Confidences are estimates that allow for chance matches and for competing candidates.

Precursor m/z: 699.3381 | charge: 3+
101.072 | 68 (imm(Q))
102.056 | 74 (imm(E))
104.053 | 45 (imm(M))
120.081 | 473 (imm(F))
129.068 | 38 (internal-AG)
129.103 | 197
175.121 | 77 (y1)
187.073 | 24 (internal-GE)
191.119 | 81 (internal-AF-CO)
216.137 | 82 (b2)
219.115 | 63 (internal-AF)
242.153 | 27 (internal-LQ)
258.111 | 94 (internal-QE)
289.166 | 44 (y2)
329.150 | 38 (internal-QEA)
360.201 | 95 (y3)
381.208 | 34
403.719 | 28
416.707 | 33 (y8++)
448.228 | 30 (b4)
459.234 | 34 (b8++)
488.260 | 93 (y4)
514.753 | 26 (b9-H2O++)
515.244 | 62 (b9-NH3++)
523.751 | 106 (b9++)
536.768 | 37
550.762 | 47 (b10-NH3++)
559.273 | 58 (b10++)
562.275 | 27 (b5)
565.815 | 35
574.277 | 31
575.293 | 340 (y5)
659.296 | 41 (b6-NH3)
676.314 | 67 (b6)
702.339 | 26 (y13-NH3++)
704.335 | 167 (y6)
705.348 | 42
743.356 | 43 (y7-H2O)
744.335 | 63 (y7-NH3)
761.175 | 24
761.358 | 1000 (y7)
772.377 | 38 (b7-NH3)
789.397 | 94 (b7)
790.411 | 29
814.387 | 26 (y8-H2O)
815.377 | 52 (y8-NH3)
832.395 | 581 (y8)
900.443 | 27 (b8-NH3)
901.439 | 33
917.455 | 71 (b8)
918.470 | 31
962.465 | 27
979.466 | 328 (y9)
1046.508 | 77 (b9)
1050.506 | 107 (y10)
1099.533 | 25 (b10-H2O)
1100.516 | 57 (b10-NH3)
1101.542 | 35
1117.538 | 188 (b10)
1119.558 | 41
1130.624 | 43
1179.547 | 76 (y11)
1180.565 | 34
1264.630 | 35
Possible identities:
- SKTMNNLQEAFAGESQANR: very high
Mods: none
Monoisotopic mass: 2094.9753 Da
Intensity explained: 88%
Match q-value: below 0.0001
Source protein: Rubrerythrin (C3Y92_09105, A0A4P6HKD0)
Residues: 2-20
Precursor neutral mass: 2094.992 Da
Order not shown by the fragments: S1-K2, T3-M4

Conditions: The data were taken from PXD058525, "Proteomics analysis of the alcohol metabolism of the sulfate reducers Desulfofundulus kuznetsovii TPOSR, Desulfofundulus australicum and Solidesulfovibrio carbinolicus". Recorded for this sample: material: cells; genotype: wild type; treatment: electron donor: ethanol; dose: 20 mM; medium: sulfate basal medium with cobalt and vitamin B12; time: mid-exponential phase. Peptides were generated by digestion with trypsin. Spectra were acquired by HCD fragmentation; the instrument was Orbitrap Exploris 480.